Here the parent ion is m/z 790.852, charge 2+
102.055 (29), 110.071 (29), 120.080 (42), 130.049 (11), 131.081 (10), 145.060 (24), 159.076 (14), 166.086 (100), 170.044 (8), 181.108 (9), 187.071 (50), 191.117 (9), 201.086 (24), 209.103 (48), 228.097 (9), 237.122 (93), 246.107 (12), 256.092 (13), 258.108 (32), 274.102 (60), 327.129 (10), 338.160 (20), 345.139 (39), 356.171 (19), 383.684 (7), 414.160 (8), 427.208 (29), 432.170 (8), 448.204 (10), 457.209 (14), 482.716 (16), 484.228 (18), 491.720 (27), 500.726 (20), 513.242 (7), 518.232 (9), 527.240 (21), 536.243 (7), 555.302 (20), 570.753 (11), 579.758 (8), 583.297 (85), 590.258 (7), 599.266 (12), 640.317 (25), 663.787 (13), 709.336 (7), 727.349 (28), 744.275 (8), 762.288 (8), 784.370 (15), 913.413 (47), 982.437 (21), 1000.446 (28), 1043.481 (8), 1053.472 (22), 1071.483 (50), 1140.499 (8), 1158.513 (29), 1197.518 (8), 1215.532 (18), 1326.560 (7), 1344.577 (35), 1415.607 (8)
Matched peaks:
y1: 166.086
y2: 237.122
b6: 583.297
int SGE: 274.102
int GE: 187.071
b12: 1071.483
b2: 209.103
b10: 913.413
immonium F: 120.080
int GESA: 345.139
b15: 1344.577
int GEA: 258.108
b4: 427.208
immonium H: 110.071
b13: 1158.513
immonium E: 102.055
b8: 727.349
b11: 1000.446
b11-H2O^2: 491.720
b7: 640.317
int EA: 201.086
int GS: 145.060
b12-H2O: 1053.472
b11-H2O: 982.437
b12-H2O^2: 527.240
b3-H2O: 338.160
b11^2: 500.726
a6: 555.302
b3: 356.171
b14: 1215.532
b5: 484.228
b9: 784.370
int SA: 159.076
b10^2: 457.209
b15-H2O^2: 663.787
int SGE-H2O: 256.092
int SAS: 246.107
b14-H2O^2: 599.266
b13-H2O^2: 570.753
b10-H2O^2: 448.204
int SA-CO: 131.081
a2: 181.108
int SAS-H2O: 228.097
a12: 1043.481
b13-H2O: 1140.499
b16: 1415.607
b14-H2O: 1197.518
b13^2: 579.758
b9-H2O^2: 383.684
b8-H2O: 709.336
b12^2: 536.243
b15-H2O: 1326.560
Candidate: HAFAGVGSGESASGEAF
Posterior probability: 99%
Molecular formula: C68H97N19O25 | Theoretical neutral mass: 1579.6903 Da | Matched intensity: 92% | Bond coverage: 15 of 16 | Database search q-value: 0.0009 | Protein: Alpha-2-HS-glycoprotein (AHSG, A0A5F5Q0V8) | Location: 314-330 | Organism: Equus caballus | Observed mass: 1579.689 Da | Peptide ends: one end was not made by the enzyme | Stretches of unproven order: H1-A2

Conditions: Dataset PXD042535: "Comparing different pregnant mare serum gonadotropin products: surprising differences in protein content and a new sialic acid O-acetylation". The origin of the sample is Equus caballus. Sample details: material: pregnant mare serum gonadotropin product; product: company D. Enzyme: trypsin. Instrument of acquisition: Q Exactive.